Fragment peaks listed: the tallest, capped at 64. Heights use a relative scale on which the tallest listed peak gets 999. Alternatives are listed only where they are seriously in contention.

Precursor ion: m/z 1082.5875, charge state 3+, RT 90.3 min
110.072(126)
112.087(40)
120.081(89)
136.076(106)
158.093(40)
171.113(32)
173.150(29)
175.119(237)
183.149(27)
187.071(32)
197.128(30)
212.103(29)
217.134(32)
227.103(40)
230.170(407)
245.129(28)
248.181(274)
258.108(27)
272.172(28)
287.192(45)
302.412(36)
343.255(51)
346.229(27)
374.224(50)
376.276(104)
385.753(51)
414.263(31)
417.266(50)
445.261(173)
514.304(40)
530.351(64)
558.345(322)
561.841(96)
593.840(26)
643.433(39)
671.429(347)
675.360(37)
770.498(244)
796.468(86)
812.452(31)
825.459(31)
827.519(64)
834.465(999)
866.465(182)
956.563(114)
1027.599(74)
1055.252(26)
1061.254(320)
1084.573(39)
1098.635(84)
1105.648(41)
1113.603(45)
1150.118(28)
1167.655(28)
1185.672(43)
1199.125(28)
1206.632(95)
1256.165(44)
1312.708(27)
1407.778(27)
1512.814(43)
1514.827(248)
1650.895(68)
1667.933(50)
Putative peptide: [TMT6plex]-GSALLVGEAASLTDPFTAEGIRPALLSGM[Oxidation]R [strong]
PTMs: a TMT 6/10/11-plex tag on the N-terminus and oxidation on M29; Elemental formula: C139[13C]4H238N37[15N]O45S; Calculated monoisotopic mass: 3244.7329 Da; Mass error: +2.4 ppm; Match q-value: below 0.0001; Neutral mass: 3244.741 Da; Order taken from the database: L12-D14, P15-E19, G20-M29
Assignments:
112.087  Imm-R-NH3
120.081  Imm-F
158.093  y_1-NH3
175.119  y_1
230.170  whole tag
258.108  internal-GEA
287.192  b_1
346.229  a_2
374.224  b_2
417.266  a_3
445.261  b_3
530.351  a_4
558.345  b_4
561.841  y_11-CH4SO(2+)
593.840  y_11(2+)
643.433  a_5
671.429  b_5
770.498  b_6
796.468  y_8-CH4SO
827.519  b_7
834.465  y_16-CH4SO(2+)
866.465  y_16(2+)
956.563  b_8
1027.599  b_9
1061.254  precursor-CH4SO(3+)
1098.635  b_10
1167.655  b_11-H2O
1185.672  b_11
1514.827  b_14
1667.933  y_16-CH4SO

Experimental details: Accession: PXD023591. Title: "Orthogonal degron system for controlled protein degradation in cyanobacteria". The biological source of the sample is Synechococcus elongatus PCC 7942 = FACHB-805. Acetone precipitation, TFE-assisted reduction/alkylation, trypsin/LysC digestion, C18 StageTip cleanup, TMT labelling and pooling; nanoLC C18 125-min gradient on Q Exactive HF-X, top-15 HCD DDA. Sample conditions: strain: PCC 7942; method: TMT labelling, nanoLC-MS/MS Q Exactive HF-X, HCD DDA; mixed conditions: uninduced, 2 h induced, 4 h induced degron system (3 replicates each). Cleaved with trypsin.